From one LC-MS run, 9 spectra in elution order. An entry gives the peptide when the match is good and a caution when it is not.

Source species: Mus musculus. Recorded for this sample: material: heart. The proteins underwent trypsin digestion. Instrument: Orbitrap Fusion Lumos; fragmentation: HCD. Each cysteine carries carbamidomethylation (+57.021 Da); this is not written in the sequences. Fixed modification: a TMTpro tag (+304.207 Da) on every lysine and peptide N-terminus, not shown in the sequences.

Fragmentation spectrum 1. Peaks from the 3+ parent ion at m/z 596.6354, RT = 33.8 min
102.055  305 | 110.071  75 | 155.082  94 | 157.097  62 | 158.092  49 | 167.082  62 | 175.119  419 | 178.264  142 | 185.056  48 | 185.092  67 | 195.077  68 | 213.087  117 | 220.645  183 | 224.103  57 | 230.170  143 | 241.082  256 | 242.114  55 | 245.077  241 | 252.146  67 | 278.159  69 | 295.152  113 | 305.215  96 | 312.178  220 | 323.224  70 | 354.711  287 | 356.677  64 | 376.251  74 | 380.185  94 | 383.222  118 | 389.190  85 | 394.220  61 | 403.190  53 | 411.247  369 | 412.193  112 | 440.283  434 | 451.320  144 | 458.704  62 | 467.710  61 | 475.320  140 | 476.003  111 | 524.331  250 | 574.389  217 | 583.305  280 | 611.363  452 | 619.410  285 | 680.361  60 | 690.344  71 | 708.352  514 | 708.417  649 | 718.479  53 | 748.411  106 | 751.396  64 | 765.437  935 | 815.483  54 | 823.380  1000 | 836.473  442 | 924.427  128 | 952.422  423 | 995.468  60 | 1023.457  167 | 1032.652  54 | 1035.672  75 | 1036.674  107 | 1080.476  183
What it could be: {"Q[-17.0265]EYDEAGPSIVHR": "more likely than not, 70%", "none of these": "less likely, 30%"}
Peak assignments:
175.119,y1 +R
312.178,y2 +H
411.247,y3 +V
524.331,y4 +I
611.363,y5 +S
708.417,y6 +P
354.711,y6 2+
765.437,y7 +G
383.222,y7 2+
836.473,y8 +A
708.352,b3 +Q[-17.0265]EY
823.380,b4 +D
952.422,b5 +E
1023.457,b6 +A
1080.476,b7 +G
158.092,y1-NH3
295.152,y2-NH3
394.220,y3-NH3
748.411,y7-NH3
690.344,b3-H2O
680.361,a3
924.427,a5
995.468,a6
155.082,GP internal
157.097,PS-CO internal
167.082,PS-H2O internal
185.092,PS internal
224.103,GPS-H2O internal
242.114,GPS internal
245.077,DE internal
102.055,Imm-E
110.071,Imm-H
305.215,intact tag

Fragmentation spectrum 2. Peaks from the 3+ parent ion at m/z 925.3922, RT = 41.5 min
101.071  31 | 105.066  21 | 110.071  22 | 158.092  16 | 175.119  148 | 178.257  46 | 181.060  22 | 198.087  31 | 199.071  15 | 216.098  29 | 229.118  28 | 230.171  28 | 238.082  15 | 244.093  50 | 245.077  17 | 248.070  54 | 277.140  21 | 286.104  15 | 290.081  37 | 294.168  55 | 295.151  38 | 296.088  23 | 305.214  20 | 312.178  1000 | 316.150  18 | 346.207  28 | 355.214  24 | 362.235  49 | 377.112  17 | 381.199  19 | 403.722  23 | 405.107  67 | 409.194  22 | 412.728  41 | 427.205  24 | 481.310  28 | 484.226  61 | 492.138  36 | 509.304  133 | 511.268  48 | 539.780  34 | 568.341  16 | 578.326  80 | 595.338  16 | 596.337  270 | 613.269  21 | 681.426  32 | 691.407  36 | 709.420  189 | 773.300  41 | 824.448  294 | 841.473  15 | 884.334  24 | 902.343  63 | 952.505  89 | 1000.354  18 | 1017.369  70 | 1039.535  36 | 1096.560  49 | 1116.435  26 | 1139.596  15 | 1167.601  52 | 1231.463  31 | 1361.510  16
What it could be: {"GFSLDQSGASCEDVDECEGN[+0.9840]HR": "almost certain, 99%"}
Mods: deamidation on N20; Theoretical neutral mass: 2773.1516 Da; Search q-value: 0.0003; Residues the ladder does not order: S10-E12
Peak assignments:
175.119,y1 +R
312.178,y2 +H
427.205,y3 +N[+0.9840]
484.226,y4 +G
613.269,y5 +E
773.300,y6 +C
902.343,y7 +E
1017.369,y8 +D
1116.435,y9 +V
1231.463,y10 +D
362.235,b1 +G
509.304,b2 +F
596.337,b3 +S
709.420,b4 +L
824.448,b5 +D
952.505,b6 +Q
1039.535,b7 +S
1096.560,b8 +G
1167.601,b9 +A
158.092,y1-NH3
294.168,y2-H2O
295.151,y2-NH3
409.194,y3-H2O
884.334,y7-H2O
578.326,b3-H2O
691.407,b4-H2O
481.310,a2
568.341,a3
681.426,a4
1139.596,a9
198.087,QS-H2O internal
216.098,QS internal
229.118,LD internal
244.093,DQ internal
245.077,ED internal
248.070,SC internal
290.081,CE internal
316.150,SLD internal
377.112,SCE internal
405.107,CED internal
492.138,SCED internal
101.071,Imm-Q
110.071,Imm-H
305.214,intact tag

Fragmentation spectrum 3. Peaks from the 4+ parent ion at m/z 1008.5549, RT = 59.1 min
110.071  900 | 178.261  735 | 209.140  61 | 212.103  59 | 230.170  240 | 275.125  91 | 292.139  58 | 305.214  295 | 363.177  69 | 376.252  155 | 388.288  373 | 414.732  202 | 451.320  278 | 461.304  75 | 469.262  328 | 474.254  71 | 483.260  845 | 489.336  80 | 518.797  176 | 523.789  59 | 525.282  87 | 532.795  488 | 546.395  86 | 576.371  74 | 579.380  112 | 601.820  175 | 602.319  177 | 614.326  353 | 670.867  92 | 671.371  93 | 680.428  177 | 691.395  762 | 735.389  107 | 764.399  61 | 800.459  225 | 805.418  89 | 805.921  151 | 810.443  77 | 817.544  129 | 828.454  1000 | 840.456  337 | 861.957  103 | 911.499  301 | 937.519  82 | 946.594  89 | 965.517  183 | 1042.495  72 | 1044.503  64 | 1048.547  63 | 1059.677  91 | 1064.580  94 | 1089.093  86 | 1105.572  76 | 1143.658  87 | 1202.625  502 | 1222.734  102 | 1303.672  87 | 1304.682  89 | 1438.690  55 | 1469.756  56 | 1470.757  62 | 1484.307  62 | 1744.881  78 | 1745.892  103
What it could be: {"ALSDHHVYLEGTLLKPNMVTPGHACTQK via the M+1 peak": "almost certain, 99%"}
Mods: only the fixed ones; Theoretical neutral mass: 4029.1750 Da; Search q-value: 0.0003; Residues the ladder does not order: G11-L14, P16-V19
Peak assignments:
451.320,y1 +K
579.380,y2 +Q
680.428,y3 +T
840.456,y4 +C
911.499,y5 +A
1048.547,y6 +H
1105.572,y7 +G
1202.625,y8 +P
601.820,y8 2+
1303.672,y9 +T
1744.881,y13
1089.093,y14 2+ +K
376.252,b1 +A
489.336,b2 +L
576.371,b3 +S
691.395,b4 +D
828.454,b5 +H
414.732,b5 2+
965.517,b6 +H
483.260,b6 2+
1064.580,b7 +V
532.795,b7 2+
614.326,b8 2+ +Y
670.867,b9 2+ +L
1469.756,b10 +E
735.389,b10 2+
1143.658,b15 2+
810.443,b5-H2O
474.254,b6-H2O 2+
523.789,b7-H2O 2+
805.418,b12-H2O 2+
861.957,b13-H2O 2+
800.459,a5
937.519,a6
212.103,PN internal
275.125,HH internal
292.139,PGH internal
363.177,PGHA internal
546.395,LK internal
110.071,Imm-H
305.214,intact tag
602.319,y8 2+ iso1
671.371,b9 2+ iso1
805.921,b12-H2O 2+ iso1
1304.682,y9 iso1
1470.757,b10 iso1
1745.892,y13 iso1

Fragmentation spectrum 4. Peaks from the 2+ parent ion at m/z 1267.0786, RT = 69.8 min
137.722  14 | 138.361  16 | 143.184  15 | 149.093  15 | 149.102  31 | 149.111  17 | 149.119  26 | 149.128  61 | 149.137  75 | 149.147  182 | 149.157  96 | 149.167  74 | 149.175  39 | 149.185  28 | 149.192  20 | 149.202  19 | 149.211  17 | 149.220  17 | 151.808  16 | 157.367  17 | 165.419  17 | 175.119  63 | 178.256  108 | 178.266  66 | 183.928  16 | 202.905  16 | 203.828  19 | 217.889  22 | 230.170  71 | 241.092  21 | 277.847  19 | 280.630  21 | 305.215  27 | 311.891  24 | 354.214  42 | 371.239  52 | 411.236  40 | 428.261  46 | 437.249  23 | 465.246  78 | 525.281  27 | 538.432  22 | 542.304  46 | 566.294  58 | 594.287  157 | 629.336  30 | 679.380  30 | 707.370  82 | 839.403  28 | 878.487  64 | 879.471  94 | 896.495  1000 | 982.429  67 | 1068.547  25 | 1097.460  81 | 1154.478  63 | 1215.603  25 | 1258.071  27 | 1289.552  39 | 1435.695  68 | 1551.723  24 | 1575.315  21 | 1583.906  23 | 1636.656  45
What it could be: {"CELCDDGYFGDPLGSNGPVR via the M+1 peak": "almost certain, 99%"}
Mods: only the fixed ones; Theoretical neutral mass: 2531.1382 Da; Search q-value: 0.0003; Residues the ladder does not order: C4-D5, G10-D11, P12-G14, P18-V19
Peak assignments:
175.119,y1 +R
371.239,y3 +PV
428.261,y4 +G
542.304,y5 +N
629.336,y6 +S
896.495,y9 +PLG
1068.547,y11 +GD
1215.603,y12 +F
1435.695,y14 +GY
465.246,b1 +C
594.287,b2 +E
707.370,b3 +L
982.429,b5 +CD
1097.460,b6 +D
1154.478,b7 +G
1636.656,b11
354.214,y3-NH3
411.236,y4-NH3
525.281,y5-NH3
878.487,y9-H2O
879.471,y9-NH3
437.249,a1
566.294,a2
679.380,a3
1258.071,precursor-NH3 2+
305.215,intact tag

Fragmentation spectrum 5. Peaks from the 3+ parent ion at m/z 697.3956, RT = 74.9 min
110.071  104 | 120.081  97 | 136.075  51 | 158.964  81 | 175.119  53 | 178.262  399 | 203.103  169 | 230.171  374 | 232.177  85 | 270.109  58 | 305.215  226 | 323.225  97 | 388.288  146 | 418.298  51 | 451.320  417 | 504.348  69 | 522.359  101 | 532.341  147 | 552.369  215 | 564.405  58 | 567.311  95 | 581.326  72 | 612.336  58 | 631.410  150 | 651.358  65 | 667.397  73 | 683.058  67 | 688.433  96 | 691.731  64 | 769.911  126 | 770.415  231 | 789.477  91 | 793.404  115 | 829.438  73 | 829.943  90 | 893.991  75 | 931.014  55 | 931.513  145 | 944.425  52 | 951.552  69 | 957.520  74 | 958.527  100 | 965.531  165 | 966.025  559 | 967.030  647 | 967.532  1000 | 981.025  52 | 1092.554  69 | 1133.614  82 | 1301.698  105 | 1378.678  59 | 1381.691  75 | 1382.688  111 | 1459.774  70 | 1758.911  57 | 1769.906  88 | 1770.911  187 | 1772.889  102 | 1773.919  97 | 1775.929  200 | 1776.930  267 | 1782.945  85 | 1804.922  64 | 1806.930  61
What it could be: {"GGLVGTPAPFSIDTK and a sodium ion in place of a proton (+21.982 Da), position not fixed by the fragments": "highly likely, 90%"}
Peak assignments:
451.320,y1 +K
552.369,y2 +T
1133.614,y7
567.311,y7 2+
1301.698,y9 +PA
651.358,y9 2+
1459.774,y11 +GT
532.341,b3 +GGL
631.410,b4 +V
688.433,b5 +G
789.477,b6 +T
504.348,a3
120.081,Imm-F
305.215,intact tag

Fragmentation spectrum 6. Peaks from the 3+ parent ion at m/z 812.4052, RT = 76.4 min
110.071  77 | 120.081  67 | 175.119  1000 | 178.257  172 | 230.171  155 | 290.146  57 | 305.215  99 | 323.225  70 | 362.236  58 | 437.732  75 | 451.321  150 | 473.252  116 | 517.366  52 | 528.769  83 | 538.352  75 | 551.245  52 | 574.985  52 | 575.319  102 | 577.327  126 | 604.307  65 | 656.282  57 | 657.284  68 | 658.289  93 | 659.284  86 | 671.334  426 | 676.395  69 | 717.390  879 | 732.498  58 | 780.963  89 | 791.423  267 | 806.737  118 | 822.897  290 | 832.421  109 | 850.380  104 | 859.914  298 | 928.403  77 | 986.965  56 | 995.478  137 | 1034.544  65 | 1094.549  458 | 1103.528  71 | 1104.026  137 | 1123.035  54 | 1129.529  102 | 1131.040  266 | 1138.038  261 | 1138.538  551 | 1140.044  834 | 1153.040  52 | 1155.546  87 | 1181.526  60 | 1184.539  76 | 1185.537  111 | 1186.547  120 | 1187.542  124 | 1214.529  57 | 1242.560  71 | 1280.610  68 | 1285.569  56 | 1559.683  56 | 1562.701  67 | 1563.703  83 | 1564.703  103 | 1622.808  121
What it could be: no confident match

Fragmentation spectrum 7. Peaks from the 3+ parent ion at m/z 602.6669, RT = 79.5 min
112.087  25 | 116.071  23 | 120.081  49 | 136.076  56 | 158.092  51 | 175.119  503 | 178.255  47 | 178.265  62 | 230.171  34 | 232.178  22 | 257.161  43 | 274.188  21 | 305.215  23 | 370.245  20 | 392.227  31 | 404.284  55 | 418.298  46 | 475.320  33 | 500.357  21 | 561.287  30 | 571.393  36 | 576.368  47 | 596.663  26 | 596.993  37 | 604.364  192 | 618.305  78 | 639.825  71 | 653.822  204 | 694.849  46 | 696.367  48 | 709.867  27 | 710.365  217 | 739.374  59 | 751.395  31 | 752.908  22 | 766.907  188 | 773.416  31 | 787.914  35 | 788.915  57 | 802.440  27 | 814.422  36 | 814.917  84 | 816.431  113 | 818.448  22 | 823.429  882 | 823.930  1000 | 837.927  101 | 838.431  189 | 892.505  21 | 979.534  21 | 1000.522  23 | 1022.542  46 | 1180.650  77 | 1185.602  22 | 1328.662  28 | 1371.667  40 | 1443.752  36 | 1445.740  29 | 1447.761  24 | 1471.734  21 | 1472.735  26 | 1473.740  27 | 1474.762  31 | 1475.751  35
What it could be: {"LGEYGFQNAILVR, carrying a sodium ion in place of a proton (+21.982 Da) at an undetermined site": "more likely than not, 75%", "LGEYGFQNALIVR with a sodium ion in place of a proton (+21.982 Da); the site is not settled": "less likely, 15%"}
Peak assignments for the first candidate:
175.119,y1 +R
274.188,y2 +V
500.357,y4 +IL
571.393,y5 +A
1180.650,y10
694.849,y12 2+ +GE[+21.9819]
418.298,b1 +L
475.320,b2 +G
158.092,y1-NH3
257.161,y2-NH3
370.245,y3-NH3
1371.667,y12-NH3
596.663,precursor-H2O 3+
596.993,precursor-NH3 3+
112.087,Imm-R-NH3
120.081,Imm-F
136.076,Imm-Y
305.215,intact tag

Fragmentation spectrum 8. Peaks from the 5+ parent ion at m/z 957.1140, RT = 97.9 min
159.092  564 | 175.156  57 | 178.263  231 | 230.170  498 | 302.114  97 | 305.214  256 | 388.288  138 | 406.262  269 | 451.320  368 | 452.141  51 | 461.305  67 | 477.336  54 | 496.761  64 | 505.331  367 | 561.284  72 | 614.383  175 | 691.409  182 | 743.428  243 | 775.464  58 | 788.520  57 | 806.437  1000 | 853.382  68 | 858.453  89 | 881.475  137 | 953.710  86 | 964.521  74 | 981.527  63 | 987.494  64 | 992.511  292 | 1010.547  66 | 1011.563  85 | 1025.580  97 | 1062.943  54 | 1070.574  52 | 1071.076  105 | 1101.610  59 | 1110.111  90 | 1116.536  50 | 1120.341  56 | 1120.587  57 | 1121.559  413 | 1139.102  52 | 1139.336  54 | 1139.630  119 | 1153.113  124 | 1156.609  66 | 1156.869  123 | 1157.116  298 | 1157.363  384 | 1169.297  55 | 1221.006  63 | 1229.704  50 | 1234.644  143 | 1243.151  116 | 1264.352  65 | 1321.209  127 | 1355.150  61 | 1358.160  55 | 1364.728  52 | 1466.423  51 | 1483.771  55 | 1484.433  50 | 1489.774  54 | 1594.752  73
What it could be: {"TVWDWELMNDIKPIWQRPSKEVEEDEYK via the M+1 peak": "highly likely, 95%"}
Mods: only the fixed ones; Theoretical neutral mass: 4779.5365 Da; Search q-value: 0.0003; Residues the ladder does not order: M8-D10, I11-K12, P13-V22
Peak assignments:
451.320,y1 +K
614.383,y2 +Y
743.428,y3 +E
858.453,y4 +D
987.494,y5 +E
1116.536,y6 +E
1321.209,y16 2+
1062.943,y18 3+ +IK
406.262,b1 +T
505.331,b2 +V
691.409,b3 +W
806.437,b4 +D
992.511,b5 +W
1121.559,b6 +E
1234.644,b7 +L
1594.752,b10 +MND
1070.574,b12 2+ +IK
477.336,a2
964.521,a5
302.114,WD internal
775.464,NDIK internal
159.092,Imm-W
305.214,intact tag
1071.076,b12 2+ iso1

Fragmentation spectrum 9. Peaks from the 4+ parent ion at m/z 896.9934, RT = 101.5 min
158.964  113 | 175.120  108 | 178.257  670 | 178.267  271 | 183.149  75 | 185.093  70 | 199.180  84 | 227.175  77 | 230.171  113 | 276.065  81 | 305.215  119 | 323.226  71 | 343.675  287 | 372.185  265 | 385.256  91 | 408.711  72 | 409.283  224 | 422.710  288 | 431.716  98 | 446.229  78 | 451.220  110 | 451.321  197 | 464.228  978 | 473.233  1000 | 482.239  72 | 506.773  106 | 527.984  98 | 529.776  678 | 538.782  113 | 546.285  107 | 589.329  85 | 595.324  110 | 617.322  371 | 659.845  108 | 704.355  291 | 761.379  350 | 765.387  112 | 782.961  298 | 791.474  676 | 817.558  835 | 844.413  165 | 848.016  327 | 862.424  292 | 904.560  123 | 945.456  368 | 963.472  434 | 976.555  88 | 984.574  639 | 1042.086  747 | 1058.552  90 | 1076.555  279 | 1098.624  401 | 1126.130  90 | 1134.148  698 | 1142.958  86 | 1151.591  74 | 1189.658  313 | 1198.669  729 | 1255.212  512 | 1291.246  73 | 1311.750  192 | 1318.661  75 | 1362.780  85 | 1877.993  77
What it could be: {"D[-18.0106]GSASGTTLLEALDCILPPTRPTDKPLR": "about even, 50%", "DGS[-18.0106]ASGTTLLEALDCILPPTRPTDKPLR": "less likely, 30%", "none of these": "less likely, 20%"}
Peak assignments for the first candidate:
175.120,y1 +R
385.256,y3 +PL
817.558,y4 +K
409.283,y4 2+
791.474,y11 2+
527.984,y11 3+
848.016,y12 2+ +L
904.560,y13 2+ +I
984.574,y14 2+ +C
1042.086,y15 2+ +D
1098.624,y16 2+ +L
1134.148,y17 2+ +A
1198.669,y18 2+ +E
1255.212,y19 2+ +L
1311.750,y20 2+ +L
546.285,b3 +D[-18.0106]GS
617.322,b4 +A
704.355,b5 +S
761.379,b6 +G
862.424,b7 +T
963.472,b8 +T
1076.555,b9 +L
782.961,y11-NH3 2+
844.413,b7-H2O
945.456,b8-H2O
1058.552,b9-H2O
589.329,a4
199.180,LL-CO internal
227.175,LL internal
276.065,DC internal
305.215,intact tag